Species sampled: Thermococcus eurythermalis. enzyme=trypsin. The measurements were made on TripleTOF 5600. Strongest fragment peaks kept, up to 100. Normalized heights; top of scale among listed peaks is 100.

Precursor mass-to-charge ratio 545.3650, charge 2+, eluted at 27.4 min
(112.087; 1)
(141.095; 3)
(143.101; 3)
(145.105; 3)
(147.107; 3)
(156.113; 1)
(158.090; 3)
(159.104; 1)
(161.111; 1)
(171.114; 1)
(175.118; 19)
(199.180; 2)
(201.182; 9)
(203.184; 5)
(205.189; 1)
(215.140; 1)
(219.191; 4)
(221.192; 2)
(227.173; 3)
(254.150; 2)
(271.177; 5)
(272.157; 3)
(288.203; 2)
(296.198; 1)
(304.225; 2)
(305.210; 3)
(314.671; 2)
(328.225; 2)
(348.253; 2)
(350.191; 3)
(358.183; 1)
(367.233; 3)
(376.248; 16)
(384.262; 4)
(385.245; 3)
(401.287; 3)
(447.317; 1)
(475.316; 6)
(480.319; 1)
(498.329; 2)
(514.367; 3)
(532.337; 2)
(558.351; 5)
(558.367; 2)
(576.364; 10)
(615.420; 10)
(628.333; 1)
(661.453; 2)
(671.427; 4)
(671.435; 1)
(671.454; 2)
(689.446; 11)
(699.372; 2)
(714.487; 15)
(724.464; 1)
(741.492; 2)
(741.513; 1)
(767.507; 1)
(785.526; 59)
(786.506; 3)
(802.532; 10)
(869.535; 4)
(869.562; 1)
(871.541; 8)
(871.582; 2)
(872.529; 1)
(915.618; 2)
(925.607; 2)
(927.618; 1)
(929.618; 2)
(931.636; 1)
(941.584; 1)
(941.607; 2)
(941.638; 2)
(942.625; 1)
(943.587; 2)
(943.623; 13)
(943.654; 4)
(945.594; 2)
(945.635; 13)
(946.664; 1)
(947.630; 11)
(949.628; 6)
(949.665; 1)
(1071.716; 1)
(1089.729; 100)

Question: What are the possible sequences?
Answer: (itraq8)-AVTILIR
Match probability: 99%

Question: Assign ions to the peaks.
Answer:
imm. R-NH3 112.09
y1-NH3 158.09
y1 175.12
y2-NH3 271.18
y2 288.20
whole tag 305.21
a1 348.25
b1 376.25
y3-NH3 384.26
y3 401.29
a2 447.32
b2 475.32
y4 514.37
b3-H2O 558.35
b3 576.36
y5 615.42
a4 661.45
b4-H2O 671.44
b4 689.45
y6 714.49
b5 802.53
b6 915.62
parent 1089.73

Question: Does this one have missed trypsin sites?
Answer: No.

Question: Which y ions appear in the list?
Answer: y1, y2, y3, y4, y5 and y6.

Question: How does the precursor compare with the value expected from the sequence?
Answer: Compared with the calculated m/z (545.3685), the error amounts to -6.4 ppm.

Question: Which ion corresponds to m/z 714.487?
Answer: m/z 714.487 is y6: the last 6 residues (VTILIR), charge 1+.